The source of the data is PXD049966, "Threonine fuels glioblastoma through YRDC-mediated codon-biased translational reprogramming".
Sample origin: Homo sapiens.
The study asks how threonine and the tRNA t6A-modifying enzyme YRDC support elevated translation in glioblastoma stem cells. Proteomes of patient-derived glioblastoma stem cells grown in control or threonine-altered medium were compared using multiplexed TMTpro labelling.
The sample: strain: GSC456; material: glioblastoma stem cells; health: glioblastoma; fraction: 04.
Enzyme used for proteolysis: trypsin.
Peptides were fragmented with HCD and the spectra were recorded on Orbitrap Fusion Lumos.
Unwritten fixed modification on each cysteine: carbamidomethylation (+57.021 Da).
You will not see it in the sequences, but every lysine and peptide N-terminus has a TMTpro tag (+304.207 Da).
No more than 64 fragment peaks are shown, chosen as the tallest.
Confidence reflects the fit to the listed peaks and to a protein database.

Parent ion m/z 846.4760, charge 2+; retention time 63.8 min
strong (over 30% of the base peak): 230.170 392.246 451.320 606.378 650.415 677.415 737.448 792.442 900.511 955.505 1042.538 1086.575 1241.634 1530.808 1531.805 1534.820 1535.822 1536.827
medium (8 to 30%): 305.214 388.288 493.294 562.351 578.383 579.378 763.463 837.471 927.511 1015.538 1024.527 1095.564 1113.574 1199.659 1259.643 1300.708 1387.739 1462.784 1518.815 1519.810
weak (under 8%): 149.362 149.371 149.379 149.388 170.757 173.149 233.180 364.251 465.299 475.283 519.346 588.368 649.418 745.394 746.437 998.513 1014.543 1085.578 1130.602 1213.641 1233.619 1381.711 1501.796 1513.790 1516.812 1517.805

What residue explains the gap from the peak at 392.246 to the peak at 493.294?
The step is 101.048; threonine (T) has residue mass 101.048 and matches it.

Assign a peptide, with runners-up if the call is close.
STLADYSAQK (confidence 99%)

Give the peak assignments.
b5 = 792.44; y5 = 900.51; y1 = 451.32; b3 = 606.38; y4 = 737.45; b9 = 1241.63; b7 = 1042.54; y3 = 650.42; y7 = 1086.58; b6 = 955.51; b4 = 677.42; b1 = 392.25; y6 = 1015.54; intact tag = 305.21; y2 = 579.38; b8 = 1113.57; b2 = 493.29; parent-H2O²⁺ = 837.47; y9 = 1300.71; y8 = 1199.66; b8-H2O = 1095.56; a3 = 578.38; y2-NH3 = 562.35; a6 = 927.51; b7-H2O = 1024.53; b2-H2O = 475.28; b3-H2O = 588.37; a1 = 364.25; a2 = 465.30; a9 = 1213.64; a7 = 1014.54; a8 = 1085.58; y6-NH3 = 998.51; a4 = 649.42

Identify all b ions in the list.
b1, b2, b3, b4, b5, b6, b7, b8 and b9.